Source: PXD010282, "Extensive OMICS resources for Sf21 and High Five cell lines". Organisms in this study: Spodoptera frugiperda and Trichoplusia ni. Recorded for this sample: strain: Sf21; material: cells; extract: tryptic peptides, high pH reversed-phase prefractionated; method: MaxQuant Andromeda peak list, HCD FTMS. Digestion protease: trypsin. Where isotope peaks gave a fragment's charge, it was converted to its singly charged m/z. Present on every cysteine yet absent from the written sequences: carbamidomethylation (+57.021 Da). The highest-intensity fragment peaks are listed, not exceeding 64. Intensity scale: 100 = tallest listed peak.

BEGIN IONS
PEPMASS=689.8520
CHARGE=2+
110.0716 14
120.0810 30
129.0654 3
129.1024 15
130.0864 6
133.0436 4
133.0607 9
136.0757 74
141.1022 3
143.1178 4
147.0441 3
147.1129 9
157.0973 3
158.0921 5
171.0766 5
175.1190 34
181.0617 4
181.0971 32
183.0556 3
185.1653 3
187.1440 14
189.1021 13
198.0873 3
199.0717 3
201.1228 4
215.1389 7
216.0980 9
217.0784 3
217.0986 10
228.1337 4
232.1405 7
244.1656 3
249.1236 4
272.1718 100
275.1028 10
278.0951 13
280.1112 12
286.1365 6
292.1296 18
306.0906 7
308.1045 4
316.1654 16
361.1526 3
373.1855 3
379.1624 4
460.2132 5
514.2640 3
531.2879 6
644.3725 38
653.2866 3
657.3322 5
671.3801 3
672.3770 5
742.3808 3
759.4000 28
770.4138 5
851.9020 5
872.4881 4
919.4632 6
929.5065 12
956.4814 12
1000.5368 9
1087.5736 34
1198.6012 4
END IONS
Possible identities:
#1 YQSAGIN(+0.98)INLER [high]
Mass error: +0.4 ppm | Explained intensity: 41% | Backbone bonds with an ion: 8 of 11 | Residues the ladder does not order: Y1-Q2, N9-E11
Explained peaks:
mz,ion
136.0757,imm Y
644.3725,y5
175.1190,y1
1087.5736,y10
759.4000,y6
292.1296,b2
929.5065,y8
275.1028,b2-NH3
1000.5368,y9
216.0980,int. SAG
531.2879,y4
158.0921,y1-NH3
379.1624,b3
872.4881,y7
1198.6012,y11-NH3
198.0873,int. SAG-H2O
361.1526,b3-H2O
514.2640,y4-NH3